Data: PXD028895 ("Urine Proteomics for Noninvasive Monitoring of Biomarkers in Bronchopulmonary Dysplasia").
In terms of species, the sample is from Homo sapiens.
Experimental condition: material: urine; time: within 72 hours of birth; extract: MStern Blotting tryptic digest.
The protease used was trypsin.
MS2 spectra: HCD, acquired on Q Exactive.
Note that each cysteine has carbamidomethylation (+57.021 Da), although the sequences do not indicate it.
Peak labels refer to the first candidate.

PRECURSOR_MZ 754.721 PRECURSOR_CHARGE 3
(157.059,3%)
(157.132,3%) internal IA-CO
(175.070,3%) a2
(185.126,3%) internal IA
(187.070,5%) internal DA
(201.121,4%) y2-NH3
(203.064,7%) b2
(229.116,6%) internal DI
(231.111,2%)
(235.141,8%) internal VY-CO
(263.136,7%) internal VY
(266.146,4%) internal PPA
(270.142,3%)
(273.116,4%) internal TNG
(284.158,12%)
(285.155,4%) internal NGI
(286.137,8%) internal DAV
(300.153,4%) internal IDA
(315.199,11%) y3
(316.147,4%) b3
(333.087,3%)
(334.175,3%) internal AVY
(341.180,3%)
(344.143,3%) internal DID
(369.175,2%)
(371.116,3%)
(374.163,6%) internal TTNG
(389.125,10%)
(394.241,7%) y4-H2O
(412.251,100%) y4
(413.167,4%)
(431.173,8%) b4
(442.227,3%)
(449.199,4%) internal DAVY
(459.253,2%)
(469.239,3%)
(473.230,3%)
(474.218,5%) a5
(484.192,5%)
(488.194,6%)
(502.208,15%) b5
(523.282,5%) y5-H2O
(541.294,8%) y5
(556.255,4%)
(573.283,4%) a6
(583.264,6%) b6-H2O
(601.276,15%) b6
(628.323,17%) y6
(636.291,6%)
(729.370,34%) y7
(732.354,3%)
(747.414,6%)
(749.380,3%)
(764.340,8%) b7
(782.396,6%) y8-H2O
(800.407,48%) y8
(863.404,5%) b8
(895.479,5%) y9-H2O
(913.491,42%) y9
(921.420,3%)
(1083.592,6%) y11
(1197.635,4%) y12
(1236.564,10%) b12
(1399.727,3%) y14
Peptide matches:
- SDIDAVYVTTNGIIATSEPPAK (prob. 99%)
PTMs: none
Elemental formula: C99H160N24O36
Calculated mass: 2261.1427 Da
Intensity explained: 83%
Source protein: Nidogen-1 (NID1, P14543)
Protein positions: 69-90
Protein's organism: Homo sapiens
Neutral mass: 2261.141 Da
Residues the ladder does not order: S1-D2, P20-K22